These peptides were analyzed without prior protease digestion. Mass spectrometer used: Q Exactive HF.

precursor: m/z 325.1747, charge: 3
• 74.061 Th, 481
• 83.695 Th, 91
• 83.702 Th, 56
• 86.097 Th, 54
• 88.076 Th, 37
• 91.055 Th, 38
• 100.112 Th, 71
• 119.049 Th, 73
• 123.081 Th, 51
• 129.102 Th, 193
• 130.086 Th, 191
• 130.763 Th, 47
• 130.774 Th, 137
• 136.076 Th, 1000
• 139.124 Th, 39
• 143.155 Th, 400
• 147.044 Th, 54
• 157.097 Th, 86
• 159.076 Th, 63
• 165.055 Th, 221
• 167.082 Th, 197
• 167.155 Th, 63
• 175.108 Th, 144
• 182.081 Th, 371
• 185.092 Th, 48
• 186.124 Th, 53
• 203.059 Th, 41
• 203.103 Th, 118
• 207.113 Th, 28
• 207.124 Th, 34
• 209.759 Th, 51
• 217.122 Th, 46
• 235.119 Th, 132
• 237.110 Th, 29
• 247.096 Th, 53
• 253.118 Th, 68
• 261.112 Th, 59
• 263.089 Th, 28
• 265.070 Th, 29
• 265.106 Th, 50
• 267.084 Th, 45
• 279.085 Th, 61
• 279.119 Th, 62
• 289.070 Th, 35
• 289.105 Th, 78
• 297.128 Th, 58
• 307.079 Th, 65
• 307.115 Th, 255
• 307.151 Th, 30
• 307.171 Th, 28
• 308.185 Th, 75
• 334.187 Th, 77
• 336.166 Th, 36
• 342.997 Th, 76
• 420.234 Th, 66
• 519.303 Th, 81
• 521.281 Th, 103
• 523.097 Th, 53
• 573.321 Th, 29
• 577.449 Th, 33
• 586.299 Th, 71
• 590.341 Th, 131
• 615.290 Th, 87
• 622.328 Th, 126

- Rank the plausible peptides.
    TTGKPHVAY (confidence 99%)

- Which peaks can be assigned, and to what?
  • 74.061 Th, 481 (a1+)
• 83.695 Th, 91 (?)
• 83.702 Th, 56 (?)
• 86.097 Th, 54 (?)
• 88.076 Th, 37 (?)
• 91.055 Th, 38 (?)
• 100.112 Th, 71 (?)
• 119.049 Th, 73 (?)
• 123.081 Th, 51 (?)
• 129.102 Th, 193 (?)
• 130.086 Th, 191 (?)
• 130.763 Th, 47 (?)
• 130.774 Th, 137 (?)
• 136.076 Th, 1000 (imm Y)
• 139.124 Th, 39 (?)
• 143.155 Th, 400 (?)
• 147.044 Th, 54 (?)
• 157.097 Th, 86 (?)
• 159.076 Th, 63 (?)
• 165.055 Th, 221 (?)
• 167.082 Th, 197 (?)
• 167.155 Th, 63 (?)
• 175.108 Th, 144 (a2+)
• 182.081 Th, 371 (y1+)
• 185.092 Th, 48 (b2-H2O+)
• 186.124 Th, 53 (?)
• 203.059 Th, 41 (?)
• 203.103 Th, 118 (b2+)
• 207.113 Th, 28 (?)
• 207.124 Th, 34 (?)
• 209.759 Th, 51 (?)
• 217.122 Th, 46 (?)
• 235.119 Th, 132 (?)
• 237.110 Th, 29 (?)
• 247.096 Th, 53 (?)
• 253.118 Th, 68 (y2+)
• 261.112 Th, 59 (?)
• 263.089 Th, 28 (?)
• 265.070 Th, 29 (?)
• 265.106 Th, 50 (?)
• 267.084 Th, 45 (?)
• 279.085 Th, 61 (?)
• 279.119 Th, 62 (?)
• 289.070 Th, 35 (?)
• 289.105 Th, 78 (?)
• 297.128 Th, 58 (?)
• 307.079 Th, 65 (?)
• 307.115 Th, 255 (?)
• 307.151 Th, 30 (?)
• 307.171 Th, 28 (?)
• 308.185 Th, 75 (?)
• 334.187 Th, 77 (PHV internal)
• 336.166 Th, 36 (?)
• 342.997 Th, 76 (?)
• 420.234 Th, 66 (GKPH internal)
• 519.303 Th, 81 (?)
• 521.281 Th, 103 (?)
• 523.097 Th, 53 (?)
• 573.321 Th, 29 (?)
• 577.449 Th, 33 (?)
• 586.299 Th, 71 (y5+)
• 590.341 Th, 131 (?)
• 615.290 Th, 87 (?)
• 622.328 Th, 126 (b6+)

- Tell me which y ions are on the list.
  y1, y2 and y5.

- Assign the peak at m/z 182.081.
  m/z 182.081 represents y1+, namely the last residue (Y), charge 1+.